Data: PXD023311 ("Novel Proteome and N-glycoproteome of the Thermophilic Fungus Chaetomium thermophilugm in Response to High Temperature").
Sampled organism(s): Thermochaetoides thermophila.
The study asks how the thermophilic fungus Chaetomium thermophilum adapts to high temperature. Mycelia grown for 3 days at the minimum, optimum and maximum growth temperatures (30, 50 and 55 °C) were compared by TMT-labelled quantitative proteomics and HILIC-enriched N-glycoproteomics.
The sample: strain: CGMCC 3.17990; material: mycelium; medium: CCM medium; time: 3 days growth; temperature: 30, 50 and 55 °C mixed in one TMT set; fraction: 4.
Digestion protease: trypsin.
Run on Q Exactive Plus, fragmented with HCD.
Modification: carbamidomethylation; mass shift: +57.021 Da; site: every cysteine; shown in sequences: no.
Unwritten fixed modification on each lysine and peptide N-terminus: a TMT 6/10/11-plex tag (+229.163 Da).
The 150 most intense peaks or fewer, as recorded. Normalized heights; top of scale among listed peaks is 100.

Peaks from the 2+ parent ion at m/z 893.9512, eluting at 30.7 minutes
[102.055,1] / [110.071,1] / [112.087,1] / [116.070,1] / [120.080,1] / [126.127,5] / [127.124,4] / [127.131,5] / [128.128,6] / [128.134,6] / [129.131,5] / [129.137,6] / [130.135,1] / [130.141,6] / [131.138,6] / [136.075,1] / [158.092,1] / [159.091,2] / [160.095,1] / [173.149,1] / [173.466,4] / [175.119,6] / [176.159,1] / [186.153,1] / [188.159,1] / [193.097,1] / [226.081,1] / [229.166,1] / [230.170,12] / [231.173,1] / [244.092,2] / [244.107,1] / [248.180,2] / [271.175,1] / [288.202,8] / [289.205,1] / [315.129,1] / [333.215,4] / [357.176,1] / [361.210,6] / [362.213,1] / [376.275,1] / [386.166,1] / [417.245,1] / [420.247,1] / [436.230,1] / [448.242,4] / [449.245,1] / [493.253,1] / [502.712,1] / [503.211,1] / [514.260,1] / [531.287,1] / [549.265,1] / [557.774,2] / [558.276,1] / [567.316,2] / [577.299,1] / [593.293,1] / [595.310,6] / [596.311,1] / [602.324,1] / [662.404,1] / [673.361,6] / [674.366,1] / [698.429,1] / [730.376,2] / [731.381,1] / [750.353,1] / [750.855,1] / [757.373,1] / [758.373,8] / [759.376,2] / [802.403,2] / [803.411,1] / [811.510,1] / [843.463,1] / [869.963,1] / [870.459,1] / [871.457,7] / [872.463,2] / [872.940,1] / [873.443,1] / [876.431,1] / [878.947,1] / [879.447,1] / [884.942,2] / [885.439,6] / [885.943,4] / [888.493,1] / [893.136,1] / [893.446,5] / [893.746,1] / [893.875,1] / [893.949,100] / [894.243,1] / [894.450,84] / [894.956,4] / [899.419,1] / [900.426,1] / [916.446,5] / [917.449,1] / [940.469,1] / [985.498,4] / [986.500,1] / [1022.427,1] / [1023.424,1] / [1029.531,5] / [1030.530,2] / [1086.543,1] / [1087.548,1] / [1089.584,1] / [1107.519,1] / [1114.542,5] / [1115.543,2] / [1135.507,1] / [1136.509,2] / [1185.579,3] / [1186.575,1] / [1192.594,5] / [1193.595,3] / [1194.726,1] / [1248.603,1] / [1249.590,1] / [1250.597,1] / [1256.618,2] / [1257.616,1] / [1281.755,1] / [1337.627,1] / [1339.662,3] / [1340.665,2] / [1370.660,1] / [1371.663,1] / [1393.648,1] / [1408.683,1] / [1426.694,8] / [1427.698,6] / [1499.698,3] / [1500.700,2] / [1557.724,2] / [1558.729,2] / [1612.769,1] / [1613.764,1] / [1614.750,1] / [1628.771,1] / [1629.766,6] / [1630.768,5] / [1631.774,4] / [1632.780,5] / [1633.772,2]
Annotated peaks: immonium E (102.055) | immonium R-NH3 (112.087) | immonium F (120.080) | reporter ion (126.127) | reporter ion (127.124) | reporter ion (127.131) | reporter ion (128.128) | reporter ion (128.134) | reporter ion (129.131) | reporter ion (129.137) | reporter ion (130.135) | reporter ion (130.141) | reporter ion (131.138) | immonium Y (136.075) | y1-NH3 (158.092) | y1 (175.119) | internal-NE-H2O (226.081) | intact tag (230.170) | intact tag iso1 (231.173) | internal-NE (244.092) | y2-NH3 (271.175) | y2 (288.202) | y2 iso1 (289.205) | internal-NEA (315.129) | a1 (333.215) | internal-LNE (357.176) | b1 (361.210) | b1 iso1 (362.213) | internal-NEAA (386.166) | y3 (417.245) | a2 (420.247) | b2 (448.242) | b2 iso1 (449.245) | y4-NH3 (514.260) | y4 (531.287) | a3 (567.316) | b3-H2O (577.299) | b3 (595.310) | b3 iso1 (596.311) | y5 (602.324) | y6 (673.361) | y6 iso1 (674.366) | a4 (730.376) | a4 iso1 (731.381) | b4 (758.373) | b4 iso1 (759.376) | y7 (802.403) | y7 iso1 (803.411) | a5 (843.463) | b5 (871.457) | b5 iso1 (872.463) | prec-H2O++ (884.942) | prec-NH3++ (885.439) | prec-NH3++ iso1 (885.943) | prec++ (893.949) | prec++ iso1 (894.450) | prec++ iso2 (894.956) | y8-NH3 (899.419) | y8-NH3 iso1 (900.426) | y8 (916.446) | y8 iso1 (917.449) | b6 (985.498) | b6 iso1 (986.500) | y9 (1029.531) | y9 iso1 (1030.530) | a7 (1086.543) | a7 iso1 (1087.548) | b7 (1114.542) | b7 iso1 (1115.543) | b8 (1185.579) | b8 iso1 (1186.575) | y10 (1192.594) | y10 iso1 (1193.595) | b9 (1256.618) | b9 iso1 (1257.616) | y11 (1339.662) | y11 iso1 (1340.665) | b10 (1370.660) | b10 iso1 (1371.663) | y12-H2O (1408.683) | y12 (1426.694) | y12 iso1 (1427.698) | b11 (1499.698) | b11 iso1 (1500.700)
Match: MSFYLNEAANEIR
Certainty: 0.99
PTMs: only the fixed ones | Theoretical neutral mass: 1785.8923 Da | Mass error: -2.5 ppm | Matched intensity: 84% | Bond coverage: 12 of 12 | From protein: Carnitine O-acetyltransferase, mitochondrial (CTHT_0034140, G0S646) | Residues whose order the peaks leave open: none